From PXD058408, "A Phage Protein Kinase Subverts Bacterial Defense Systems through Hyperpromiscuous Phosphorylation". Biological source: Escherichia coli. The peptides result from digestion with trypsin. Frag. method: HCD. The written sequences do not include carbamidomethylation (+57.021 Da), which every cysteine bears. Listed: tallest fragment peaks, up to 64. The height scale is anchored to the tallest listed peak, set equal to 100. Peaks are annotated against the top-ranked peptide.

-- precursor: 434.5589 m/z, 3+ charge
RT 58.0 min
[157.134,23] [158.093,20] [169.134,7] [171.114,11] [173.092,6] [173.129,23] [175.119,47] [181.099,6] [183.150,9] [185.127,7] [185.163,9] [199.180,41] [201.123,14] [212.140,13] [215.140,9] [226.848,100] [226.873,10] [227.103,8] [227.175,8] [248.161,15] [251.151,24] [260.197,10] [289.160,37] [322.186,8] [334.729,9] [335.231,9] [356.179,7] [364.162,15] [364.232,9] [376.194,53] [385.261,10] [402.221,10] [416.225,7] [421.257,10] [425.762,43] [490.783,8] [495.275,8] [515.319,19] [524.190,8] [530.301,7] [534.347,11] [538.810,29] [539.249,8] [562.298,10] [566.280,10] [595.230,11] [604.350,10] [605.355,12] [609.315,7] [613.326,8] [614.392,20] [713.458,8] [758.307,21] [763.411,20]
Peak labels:
y4+	376.194
y1+	175.119
y3+	289.160
b2+	251.151
b7+	763.411
y1-NH3+	158.093
b4+	421.257
b3+	364.232
Best hit: IHIGLDNYSGGR
Confidence: secure, 99%
PTMs: none | Calculated monoisotopic mass: 1300.6524 Da | Precursor mass error: +1.9 ppm | Cleavages seen: 7 of 11 | Neutral mass: 1300.655 Da | Order not fixed by the main ion series: I1-H2, L5-N7